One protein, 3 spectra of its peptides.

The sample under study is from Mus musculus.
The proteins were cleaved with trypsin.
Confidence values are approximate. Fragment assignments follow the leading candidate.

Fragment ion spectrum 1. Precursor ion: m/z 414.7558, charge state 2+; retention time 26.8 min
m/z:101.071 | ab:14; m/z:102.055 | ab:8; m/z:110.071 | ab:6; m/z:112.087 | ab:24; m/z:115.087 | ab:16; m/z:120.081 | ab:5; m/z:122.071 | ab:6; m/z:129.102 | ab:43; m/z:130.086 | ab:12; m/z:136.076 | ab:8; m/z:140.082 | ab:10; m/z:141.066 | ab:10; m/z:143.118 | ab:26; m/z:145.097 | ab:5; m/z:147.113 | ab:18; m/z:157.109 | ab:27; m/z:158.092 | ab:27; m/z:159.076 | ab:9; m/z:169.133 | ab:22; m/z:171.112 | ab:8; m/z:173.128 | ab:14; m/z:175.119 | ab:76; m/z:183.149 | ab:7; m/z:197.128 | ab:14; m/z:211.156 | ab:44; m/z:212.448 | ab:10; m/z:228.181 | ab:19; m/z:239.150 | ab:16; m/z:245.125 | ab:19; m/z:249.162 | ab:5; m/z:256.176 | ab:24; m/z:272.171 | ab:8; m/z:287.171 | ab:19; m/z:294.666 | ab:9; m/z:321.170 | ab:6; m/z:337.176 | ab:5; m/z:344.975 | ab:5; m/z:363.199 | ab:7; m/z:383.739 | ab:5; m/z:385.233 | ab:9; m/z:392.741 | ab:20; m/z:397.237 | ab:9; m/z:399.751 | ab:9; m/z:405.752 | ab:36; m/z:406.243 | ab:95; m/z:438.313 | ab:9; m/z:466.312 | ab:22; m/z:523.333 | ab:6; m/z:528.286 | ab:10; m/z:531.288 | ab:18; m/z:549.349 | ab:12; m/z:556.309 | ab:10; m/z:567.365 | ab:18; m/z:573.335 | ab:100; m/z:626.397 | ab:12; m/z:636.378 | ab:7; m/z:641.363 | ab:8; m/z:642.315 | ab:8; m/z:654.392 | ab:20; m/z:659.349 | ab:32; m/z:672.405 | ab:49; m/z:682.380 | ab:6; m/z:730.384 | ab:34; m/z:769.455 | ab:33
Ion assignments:
573.335,y5
406.243,prec-NH3++
175.119,y1
672.405,y6
405.752,prec-H2O++
157.109,y1-H2O
158.092,y1-NH3
112.087,Imm-R-NH3
256.176,b2
169.133,internal-VP-CO
466.312,b4
654.392,b6
245.125,y2-NH3
287.171,y5++
228.181,a2
567.365,b5
239.150,b2-NH3
197.128,internal-VP
549.349,b5-H2O
626.397,a6
556.309,y5-NH3
636.378,b6-H2O
363.199,y3
Peptide call: RVPLTSR
Confidence in the match: 0.99

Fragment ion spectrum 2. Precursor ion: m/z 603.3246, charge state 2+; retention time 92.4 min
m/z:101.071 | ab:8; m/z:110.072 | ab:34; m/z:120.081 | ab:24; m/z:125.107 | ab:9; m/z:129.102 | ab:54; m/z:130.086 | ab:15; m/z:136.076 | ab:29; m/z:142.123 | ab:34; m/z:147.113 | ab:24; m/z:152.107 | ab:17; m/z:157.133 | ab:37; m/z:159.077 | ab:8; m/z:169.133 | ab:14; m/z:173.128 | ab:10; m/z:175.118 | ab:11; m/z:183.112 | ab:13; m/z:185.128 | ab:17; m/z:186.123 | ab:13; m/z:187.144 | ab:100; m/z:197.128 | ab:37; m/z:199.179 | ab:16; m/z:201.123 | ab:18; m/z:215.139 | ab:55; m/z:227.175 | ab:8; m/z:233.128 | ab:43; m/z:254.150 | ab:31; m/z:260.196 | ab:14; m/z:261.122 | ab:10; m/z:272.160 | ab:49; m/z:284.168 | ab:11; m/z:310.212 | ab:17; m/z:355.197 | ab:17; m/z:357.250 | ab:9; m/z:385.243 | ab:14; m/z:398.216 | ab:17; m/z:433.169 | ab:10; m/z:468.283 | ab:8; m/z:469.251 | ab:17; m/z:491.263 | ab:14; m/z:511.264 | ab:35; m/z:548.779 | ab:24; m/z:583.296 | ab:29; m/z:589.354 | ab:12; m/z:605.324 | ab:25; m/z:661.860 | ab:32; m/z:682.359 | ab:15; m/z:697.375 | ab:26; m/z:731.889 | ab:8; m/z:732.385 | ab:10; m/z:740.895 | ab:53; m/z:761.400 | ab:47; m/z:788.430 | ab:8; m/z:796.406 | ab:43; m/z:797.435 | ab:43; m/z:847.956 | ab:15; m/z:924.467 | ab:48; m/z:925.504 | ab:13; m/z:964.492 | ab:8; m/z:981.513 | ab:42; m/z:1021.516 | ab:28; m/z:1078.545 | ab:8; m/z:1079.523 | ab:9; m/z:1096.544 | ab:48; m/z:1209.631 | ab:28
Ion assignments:
129.102,y1-H2O
924.467,y8
761.400,y7
157.133,a2
511.264,y9++
136.076,Imm-Y
1021.516,y9
147.113,y1
185.128,b2
130.086,y1-NH3
260.196,y2
589.354,y5
Peptide call: ALPYGDISELK
Confidence in the match: 0.99

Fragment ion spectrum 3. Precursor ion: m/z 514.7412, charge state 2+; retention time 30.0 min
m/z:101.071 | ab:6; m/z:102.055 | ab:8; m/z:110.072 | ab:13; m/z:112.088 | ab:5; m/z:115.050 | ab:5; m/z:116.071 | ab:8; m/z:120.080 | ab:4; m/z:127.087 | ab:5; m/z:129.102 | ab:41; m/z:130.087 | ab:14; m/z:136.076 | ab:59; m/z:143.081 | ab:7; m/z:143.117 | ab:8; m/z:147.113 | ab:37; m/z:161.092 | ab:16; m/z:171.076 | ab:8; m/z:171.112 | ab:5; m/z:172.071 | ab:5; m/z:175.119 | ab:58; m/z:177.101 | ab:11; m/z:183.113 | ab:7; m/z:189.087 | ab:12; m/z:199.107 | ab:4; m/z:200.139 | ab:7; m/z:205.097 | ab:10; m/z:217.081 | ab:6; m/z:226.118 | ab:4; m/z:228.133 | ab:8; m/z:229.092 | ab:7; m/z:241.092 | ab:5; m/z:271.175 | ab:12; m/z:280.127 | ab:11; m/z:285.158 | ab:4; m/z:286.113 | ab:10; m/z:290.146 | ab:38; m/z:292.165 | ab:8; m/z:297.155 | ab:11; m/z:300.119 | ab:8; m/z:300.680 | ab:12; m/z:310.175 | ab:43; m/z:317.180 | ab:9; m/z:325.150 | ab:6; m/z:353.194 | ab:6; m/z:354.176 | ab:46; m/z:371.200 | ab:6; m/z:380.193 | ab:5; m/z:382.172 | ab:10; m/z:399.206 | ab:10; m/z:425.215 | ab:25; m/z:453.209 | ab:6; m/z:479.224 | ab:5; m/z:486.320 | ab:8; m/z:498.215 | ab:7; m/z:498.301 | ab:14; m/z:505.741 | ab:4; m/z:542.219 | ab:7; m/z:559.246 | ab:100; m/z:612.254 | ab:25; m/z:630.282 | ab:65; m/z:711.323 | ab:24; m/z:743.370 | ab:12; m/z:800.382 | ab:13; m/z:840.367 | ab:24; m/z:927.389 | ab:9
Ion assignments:
559.246,y5
630.282,y6
175.119,y1
290.146,y2
800.382,y8
743.370,y7
280.127,y5++
399.206,b5
382.172,b5-NH3
286.113,b4
229.092,b3
542.219,y5-NH3
453.209,b6-NH3
371.200,a5
115.050,b2
112.088,Imm-R-NH3
505.741,prec-H2O++
226.118,internal-APG
Peptide call: GGNGLAPGDDR
Confidence in the match: 0.99
Looks chimeric with: TSEVNC(+57.02)YR, 2+, precursor 514.73. Ions: b2 189.087, y3 498.215, y4 612.254, y5 711.323, y6 840.367

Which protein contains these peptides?
N-acetylgalactosaminyltransferase 7 (Galnt7, Q80VA0).

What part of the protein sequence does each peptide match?
GGNGLAPGDDR (55-65), RVPLTSR (364-370), ALPYGDISELK (489-499).

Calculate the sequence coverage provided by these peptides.
They cover 29 of 657 residues (4%).